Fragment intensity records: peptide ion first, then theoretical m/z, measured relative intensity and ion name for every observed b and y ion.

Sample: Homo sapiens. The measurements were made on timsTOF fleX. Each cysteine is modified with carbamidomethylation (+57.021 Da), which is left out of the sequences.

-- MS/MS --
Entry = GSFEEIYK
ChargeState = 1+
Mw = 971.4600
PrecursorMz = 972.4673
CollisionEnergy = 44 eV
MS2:
423.260 = 38 "y3"
550.214 = 71 "b5"
552.303 = 67 "y4"
663.298 = 100 "b6"
681.345 = 83 "y5"
826.362 = 75 "b7"
828.414 = 53 "y6"

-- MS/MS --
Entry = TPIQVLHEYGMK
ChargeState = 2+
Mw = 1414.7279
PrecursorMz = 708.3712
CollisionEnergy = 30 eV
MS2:
440.250 = 52 "b4"
539.319 = 48 "b5"
627.281 = 60 "y5"
652.403 = 70 "b6"
764.340 = 58 "y6"
789.462 = 31 "b7"
877.424 = 100 "y7"
918.504 = 47 "b8"
976.492 = 59 "y8"
1104.551 = 46 "y9"
1217.635 = 13 "y10"

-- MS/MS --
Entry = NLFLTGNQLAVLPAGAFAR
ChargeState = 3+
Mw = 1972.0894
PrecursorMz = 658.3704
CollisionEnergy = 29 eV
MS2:
345.190 = 38 "y7 2+"
375.203 = 26 "b3"
401.732 = 60 "y8 2+"
464.262 = 35 "y4"
488.287 = 26 "b4"
521.283 = 100 "y5"
543.327 = 39 "y11 2+"
589.334 = 32 "b5"
592.320 = 53 "y6"
689.373 = 69 "y7"
802.457 = 50 "y8"
888.457 = 28 "b8"
901.525 = 15 "y9"
972.562 = 20 "y10"
1001.541 = 10 "b9"
1072.579 = 30 "b10"
1171.647 = 16 "b11"
1284.731 = 5 "b12"

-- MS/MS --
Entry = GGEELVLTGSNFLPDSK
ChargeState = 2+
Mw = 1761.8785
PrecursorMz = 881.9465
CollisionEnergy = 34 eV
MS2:
234.145 = 60 "y2"
446.225 = 83 "y4"
486.219 = 100 "b5"
559.309 = 8 "y5"
585.288 = 63 "b6"
698.372 = 26 "b7"
799.420 = 58 "b8"
820.420 = 48 "y7"
907.452 = 32 "y8"
964.473 = 67 "y9"
1065.521 = 36 "y10"
1178.605 = 48 "y11"
1204.584 = 41 "b12"
1277.674 = 27 "y12"
1317.668 = 35 "b13"